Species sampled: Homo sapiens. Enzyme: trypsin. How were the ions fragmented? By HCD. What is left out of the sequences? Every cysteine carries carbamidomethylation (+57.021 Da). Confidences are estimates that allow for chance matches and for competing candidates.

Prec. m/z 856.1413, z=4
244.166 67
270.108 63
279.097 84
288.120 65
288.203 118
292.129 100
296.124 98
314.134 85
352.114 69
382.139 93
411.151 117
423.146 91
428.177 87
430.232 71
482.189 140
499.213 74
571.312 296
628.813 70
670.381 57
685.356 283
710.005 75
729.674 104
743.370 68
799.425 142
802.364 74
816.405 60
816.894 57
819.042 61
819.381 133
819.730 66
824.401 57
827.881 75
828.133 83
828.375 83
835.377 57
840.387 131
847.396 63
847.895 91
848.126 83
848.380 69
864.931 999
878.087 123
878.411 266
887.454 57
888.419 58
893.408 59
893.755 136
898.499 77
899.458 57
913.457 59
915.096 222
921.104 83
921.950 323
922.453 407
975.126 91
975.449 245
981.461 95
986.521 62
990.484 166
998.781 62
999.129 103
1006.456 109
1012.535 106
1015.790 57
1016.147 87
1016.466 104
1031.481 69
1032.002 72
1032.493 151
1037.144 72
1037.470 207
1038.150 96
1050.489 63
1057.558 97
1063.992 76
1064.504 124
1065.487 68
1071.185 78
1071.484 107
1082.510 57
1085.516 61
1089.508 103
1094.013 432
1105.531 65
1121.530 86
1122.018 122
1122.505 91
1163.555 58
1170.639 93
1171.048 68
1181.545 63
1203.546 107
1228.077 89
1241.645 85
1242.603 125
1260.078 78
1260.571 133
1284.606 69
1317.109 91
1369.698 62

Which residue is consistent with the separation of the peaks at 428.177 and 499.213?
The distance between the peaks is 71.036, which fits the residue mass of alanine (A), 71.037.

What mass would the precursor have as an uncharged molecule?
3420.536 Da = 4 × (m/z − 1.00728).

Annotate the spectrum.
| m/z | ion |
|---|---|
| 628.813 | y10++ |
| 1369.698 | y11 |
| 685.356 | y11++ |
| 816.405 | y13++ |
| 864.931 | y14++ |
| 921.950 | y15++ |
| 990.484 | y16++ |
| 1063.992 | y17++ |
| 1121.530 | y18++ |
| 802.364 | y19+++ |
| 1260.078 | y20++ |
| 840.387 | y20+++ |
| 878.087 | y21+++ |
| 975.126 | y23+++ |
| 998.781 | y24+++ |
| 1037.144 | y25+++ |
| 428.177 | b4 |
| 499.213 | b5 |
| 981.461 | y16-H2O++ |
| 1032.002 | y17-CH4SO++ |
| 1089.508 | y18-CH4SO++ |
| 296.124 | b3-NH3 |
| 411.151 | b4-NH3 |
| 482.189 | b5-NH3 |
| 270.108 | int(TDA-H2O) |
| 288.120 | int(TDA) |
| 314.134 | int(PTD) |
| 922.453 | y15++ iso1 |
| 1037.470 | y25+++ iso1 |
| 1260.571 | y20++ iso1 |

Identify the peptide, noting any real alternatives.
NPTDAYQLNYDM(ox)HNPFDICAASYRPIYR (very strong)